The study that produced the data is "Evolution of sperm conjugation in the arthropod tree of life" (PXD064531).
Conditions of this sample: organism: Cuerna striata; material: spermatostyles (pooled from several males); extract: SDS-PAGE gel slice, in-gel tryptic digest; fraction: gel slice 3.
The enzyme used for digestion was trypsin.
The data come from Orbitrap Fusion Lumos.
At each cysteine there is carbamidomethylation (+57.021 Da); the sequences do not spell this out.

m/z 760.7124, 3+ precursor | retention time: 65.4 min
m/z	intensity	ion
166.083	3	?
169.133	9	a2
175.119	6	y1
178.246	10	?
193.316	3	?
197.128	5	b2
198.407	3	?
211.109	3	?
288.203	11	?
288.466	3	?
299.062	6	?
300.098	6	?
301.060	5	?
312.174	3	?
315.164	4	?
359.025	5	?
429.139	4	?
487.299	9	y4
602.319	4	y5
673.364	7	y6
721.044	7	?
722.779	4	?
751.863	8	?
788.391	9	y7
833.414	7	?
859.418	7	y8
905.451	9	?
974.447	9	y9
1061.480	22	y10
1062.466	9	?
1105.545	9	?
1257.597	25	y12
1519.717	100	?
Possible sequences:
- VPVAAAAGGGGGSAPVSDADADLQAR (high)
PTMs: none | Monoisotopic mass: 2279.1142 Da | Mass error: +0.5 ppm | Matched intensity: 34% | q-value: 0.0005 | Precursor neutral mass: 2279.115 Da | Order not shown by the fragments: V1-P2, V3-A14, P15-V16, L23-A25